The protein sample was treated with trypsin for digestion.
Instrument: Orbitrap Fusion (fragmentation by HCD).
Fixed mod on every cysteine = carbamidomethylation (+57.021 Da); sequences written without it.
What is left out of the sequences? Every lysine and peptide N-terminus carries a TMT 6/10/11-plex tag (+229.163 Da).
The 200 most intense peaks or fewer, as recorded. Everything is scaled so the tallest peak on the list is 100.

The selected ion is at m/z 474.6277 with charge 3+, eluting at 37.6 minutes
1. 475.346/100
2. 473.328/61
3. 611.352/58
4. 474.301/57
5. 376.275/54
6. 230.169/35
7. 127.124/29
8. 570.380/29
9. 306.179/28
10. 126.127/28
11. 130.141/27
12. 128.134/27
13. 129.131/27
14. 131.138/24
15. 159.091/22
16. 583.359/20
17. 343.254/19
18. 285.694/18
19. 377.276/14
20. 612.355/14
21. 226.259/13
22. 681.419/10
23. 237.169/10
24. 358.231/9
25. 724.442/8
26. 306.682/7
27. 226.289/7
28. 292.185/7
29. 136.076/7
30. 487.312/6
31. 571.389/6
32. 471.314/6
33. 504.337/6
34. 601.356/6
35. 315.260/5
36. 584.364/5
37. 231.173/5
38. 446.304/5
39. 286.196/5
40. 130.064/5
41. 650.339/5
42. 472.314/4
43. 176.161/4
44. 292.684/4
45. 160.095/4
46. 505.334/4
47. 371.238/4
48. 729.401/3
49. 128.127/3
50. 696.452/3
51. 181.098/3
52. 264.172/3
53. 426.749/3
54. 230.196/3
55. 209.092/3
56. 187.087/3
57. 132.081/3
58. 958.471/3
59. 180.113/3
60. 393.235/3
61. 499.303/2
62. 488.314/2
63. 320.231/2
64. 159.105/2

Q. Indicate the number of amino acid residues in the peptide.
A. Residue count: 8.

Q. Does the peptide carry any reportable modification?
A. No modifications to list.

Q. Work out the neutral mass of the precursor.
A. M = (m/z − 1.00728) × 3 = 1420.861 Da.

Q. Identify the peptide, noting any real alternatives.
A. LMHIQPPK
Probability: 98%

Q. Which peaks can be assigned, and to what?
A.
126.127  reporter
127.124  reporter
128.127  reporter
128.134  reporter
129.131  reporter
130.141  reporter
131.138  reporter
230.169  intact tag
231.173  intact tag isotope
237.169  y2++
285.694  y3++
286.196  y3++ isotope
306.179  b3++
306.682  b3++ isotope
315.260  a1+
343.254  b1+
376.275  y1+
377.276  y1+ isotope
426.749  b5++
446.304  a2+
570.380  y3+
571.389  y3+ isotope
583.359  a3+
584.364  a3+ isotope
611.352  b3+
612.355  b3+ isotope
681.419  y4-NH3+
724.442  b4+

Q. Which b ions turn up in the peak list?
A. b1, b3, b4 and b5.

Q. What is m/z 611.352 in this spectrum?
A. For m/z 611.352, the assignment is b3+: the first 3 residues (LMH), charge 1+.

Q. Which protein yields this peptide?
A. Mediator of RNA polymerase II transcription subunit 19 (MED19, A0JLT2), residues 165 to 172.